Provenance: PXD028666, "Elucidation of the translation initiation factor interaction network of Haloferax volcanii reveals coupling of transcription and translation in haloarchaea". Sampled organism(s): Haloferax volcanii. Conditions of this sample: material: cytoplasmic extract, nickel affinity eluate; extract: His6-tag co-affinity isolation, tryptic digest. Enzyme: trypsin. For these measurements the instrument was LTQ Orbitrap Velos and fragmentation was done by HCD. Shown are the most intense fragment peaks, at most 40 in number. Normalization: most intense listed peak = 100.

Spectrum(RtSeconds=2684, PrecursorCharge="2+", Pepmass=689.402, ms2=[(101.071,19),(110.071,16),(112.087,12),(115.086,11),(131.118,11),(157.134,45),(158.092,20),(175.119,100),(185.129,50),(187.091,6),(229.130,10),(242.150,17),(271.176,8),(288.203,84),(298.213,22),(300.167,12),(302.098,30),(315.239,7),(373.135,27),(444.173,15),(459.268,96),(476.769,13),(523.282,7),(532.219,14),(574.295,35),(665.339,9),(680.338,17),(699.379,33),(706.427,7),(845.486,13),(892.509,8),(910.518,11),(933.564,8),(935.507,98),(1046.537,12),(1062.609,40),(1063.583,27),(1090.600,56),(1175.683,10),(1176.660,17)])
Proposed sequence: ALLQPRPNAEIR (confidence 0.99)
Modifications: none
Molecular formula: C60H104N20O17
Explained intensity: 59%
Bond coverage: 6 of 11
Protein match: Probable translation initiation factor IF-2 (infB, A0A8T5C3N7)
Precursor neutral mass: 1376.789 Da
Order not fixed by the main ion series: A1-L2, P5-R6, P7-E10
Assigned peaks:
175.119 y1
288.203 y2
699.379 y6
476.769 y8^2
185.129 b2
298.213 b3
1090.600 b10
158.092 y1-NH3
271.176 y2-NH3
935.507 y8-NH3
157.134 a2
1062.609 a10
242.150 LQ internal
665.339 PRPNAE internal
101.071 immonium Q
112.087 immonium R-NH3